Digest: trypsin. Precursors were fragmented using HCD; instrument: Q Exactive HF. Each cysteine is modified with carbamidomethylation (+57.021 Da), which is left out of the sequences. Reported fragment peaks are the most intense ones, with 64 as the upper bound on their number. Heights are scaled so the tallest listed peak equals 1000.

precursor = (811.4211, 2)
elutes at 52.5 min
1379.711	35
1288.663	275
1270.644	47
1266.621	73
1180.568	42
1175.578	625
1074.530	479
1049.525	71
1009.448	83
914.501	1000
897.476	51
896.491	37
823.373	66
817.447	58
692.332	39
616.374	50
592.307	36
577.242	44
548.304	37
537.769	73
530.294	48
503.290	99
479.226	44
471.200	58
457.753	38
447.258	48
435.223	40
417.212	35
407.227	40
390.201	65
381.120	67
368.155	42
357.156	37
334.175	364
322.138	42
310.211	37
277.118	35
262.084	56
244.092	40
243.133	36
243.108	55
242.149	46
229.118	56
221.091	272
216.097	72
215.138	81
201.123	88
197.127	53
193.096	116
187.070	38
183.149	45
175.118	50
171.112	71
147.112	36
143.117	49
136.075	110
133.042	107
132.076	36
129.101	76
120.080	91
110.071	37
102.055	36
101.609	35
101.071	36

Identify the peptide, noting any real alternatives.
1. GYILTCPSNLGTGLR (secure)

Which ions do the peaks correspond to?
{"133.042": "Imm-C(cam)", "136.075": "Imm-Y", "143.117": "int(LG-CO)", "171.112": "int(LG)", "175.118": "y1", "193.096": "a2", "197.127": "int(LT-H2O)", "215.138": "int(LT)", "216.097": "int(GTG)", "221.091": "b2", "262.084": "int(TC)", "334.175": "b3", "447.258": "b4", "457.753": "y9^2", "503.290": "y5", "530.294": "b5-H2O", "537.769": "y10^2", "548.304": "b5", "616.374": "y6", "817.447": "y8", "896.491": "y9-H2O", "897.476": "y9-NH3", "914.501": "y9", "1074.530": "y10", "1175.578": "y11", "1270.644": "y12-H2O", "1288.663": "y12"}

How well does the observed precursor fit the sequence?
A theoretical m/z of 811.4220 puts the error at -1.1 ppm.

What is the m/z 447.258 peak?
The ion at m/z 447.258 is b4, corresponding to the first 4 residues (GYIL), charge 1+.